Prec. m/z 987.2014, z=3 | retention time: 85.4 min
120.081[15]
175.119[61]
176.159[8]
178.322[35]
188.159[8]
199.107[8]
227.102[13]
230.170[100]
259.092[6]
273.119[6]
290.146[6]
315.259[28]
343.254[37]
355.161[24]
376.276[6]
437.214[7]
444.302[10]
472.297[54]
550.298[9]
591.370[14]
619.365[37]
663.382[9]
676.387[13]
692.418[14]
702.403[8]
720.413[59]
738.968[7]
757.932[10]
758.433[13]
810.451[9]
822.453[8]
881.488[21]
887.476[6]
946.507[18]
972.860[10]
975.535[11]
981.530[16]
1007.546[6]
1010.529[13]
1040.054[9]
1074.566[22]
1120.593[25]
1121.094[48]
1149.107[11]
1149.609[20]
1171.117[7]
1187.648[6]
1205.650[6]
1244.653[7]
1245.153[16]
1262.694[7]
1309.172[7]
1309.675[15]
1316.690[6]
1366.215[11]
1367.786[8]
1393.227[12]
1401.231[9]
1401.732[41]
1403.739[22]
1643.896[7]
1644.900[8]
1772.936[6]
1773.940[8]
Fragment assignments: {"175.119": "y(1)", "290.146": "y(2)", "437.214": "y(3)", "550.298": "y(4)", "663.382": "y(5)", "810.451": "y(6)", "881.488": "y(7)", "1010.529": "y(8)", "1367.786": "y(9)", "757.932": "y(10)++", "1643.896": "y(11)", "822.453": "y(11)++", "1772.936": "y(12)", "1007.546": "y(14)++", "1120.593": "y(16)++", "1171.117": "y(17)++", "1244.653": "y(18)++", "1309.172": "y(19)++", "343.254": "b(1)", "472.297": "b(2)", "619.365": "b(3)", "720.413": "b(4)", "946.507": "b(6)", "1074.566": "b(7)", "1187.648": "b(8)", "1316.690": "b(9)", "975.535": "b(12)++", "1040.054": "b(13)++", "1149.107": "b(15)++", "1205.650": "b(16)++", "1393.227": "b(19)++", "273.119": "y(2)-NH3", "702.403": "b(4)-H2O", "315.259": "a(1)", "444.302": "a(2)", "591.370": "a(3)", "692.418": "a(4)", "981.530": "precursor-NH3+++", "199.107": "internal TP", "227.102": "internal PE", "259.092": "internal EE", "355.161": "internal PEQ", "120.081": "imm(F)", "230.170": "intact tag", "758.433": "y(10)++ 13C", "1121.094": "y(16)++ 13C", "1149.609": "b(15)++ 13C", "1245.153": "y(18)++ 13C", "1309.675": "y(19)++ 13C", "1644.900": "y(11) 13C", "1773.940": "y(12) 13C"}
ID: [TMT6plex]-IEFTPEQIEEFK[TMT6plex]EAFLLFDR
ID confidence: near certain, 99%
Theoretical neutral mass: 2958.5785 Da; Precursor mass error: +1.3 ppm; Explained intensity: 83%; Bond coverage: 18 of 19; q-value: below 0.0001; Protein: Myosin light chain 3 (Myl3, P09542); Organism: Mus musculus

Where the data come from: The sample derives from Mus musculus. Recorded for this sample: strain: C57BL/6J; material: quadriceps muscle; extract: TiO2 phosphopeptide enrichment (acetyl-lysine flow-through); sex: female; mixed groups: young, aged, aged + Corylin, pooled reference. The digest was prepared with trypsin. Mass spectrometer: Orbitrap Fusion Lumos.